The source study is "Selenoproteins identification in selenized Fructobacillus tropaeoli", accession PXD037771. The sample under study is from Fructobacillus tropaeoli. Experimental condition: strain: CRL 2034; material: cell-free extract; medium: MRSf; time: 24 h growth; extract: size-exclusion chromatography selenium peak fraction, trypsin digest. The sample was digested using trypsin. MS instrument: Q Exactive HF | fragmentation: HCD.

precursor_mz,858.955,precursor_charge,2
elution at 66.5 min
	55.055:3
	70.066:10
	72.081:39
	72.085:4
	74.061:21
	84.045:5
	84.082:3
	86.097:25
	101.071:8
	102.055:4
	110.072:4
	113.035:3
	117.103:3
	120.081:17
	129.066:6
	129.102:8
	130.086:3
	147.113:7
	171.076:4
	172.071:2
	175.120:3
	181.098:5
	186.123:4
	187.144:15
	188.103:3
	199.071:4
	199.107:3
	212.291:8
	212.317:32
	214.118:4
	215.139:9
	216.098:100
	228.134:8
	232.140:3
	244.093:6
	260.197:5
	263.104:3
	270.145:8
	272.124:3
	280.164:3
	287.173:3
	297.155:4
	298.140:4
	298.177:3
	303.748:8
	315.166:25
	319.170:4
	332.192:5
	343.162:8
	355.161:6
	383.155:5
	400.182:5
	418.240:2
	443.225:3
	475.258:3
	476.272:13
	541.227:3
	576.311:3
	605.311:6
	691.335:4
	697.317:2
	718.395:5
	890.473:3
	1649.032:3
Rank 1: TNVQDGVLATIESELK
P(correct): 0.99
PTMs: none
Matched intensity: 64%
Backbone bonds with an ion: 8 of 15
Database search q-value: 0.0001
Assigned peaks:
y1 +K: 147.113
y2 +L: 260.197
y4 +SE: 476.272
y5 +E: 605.311
y6 +I: 718.395
b2 +TN: 216.098
b3 +V: 315.166
b4 +Q: 443.225
y1-H2O: 129.102
y1-NH3: 130.086
b2-NH3: 199.071
b3-H2O: 297.155
b3-NH3: 298.140
b5-NH3: 541.227
b7-NH3: 697.317
a1: 74.061
a2: 188.103
a3: 287.173
int(NV-CO): 186.123
int(NV): 214.118
int(VQ): 228.134
int(QD): 244.093
int(DGV): 272.124
int(VQD): 343.162
int(VQDG): 400.182
imm(V): 72.081
imm(E-H2O): 84.045
imm(K-NH3): 84.082
imm(L/I): 86.097
imm(Q): 101.071
imm(E): 102.055
Probable second peptide in the scan: TIFIAQHGLPTVVFDEIDTGVSGR [z=3] - y1 175.120, b2 215.139, y2 232.140, y3 319.170, y4 418.240, y6 576.311, y7 691.335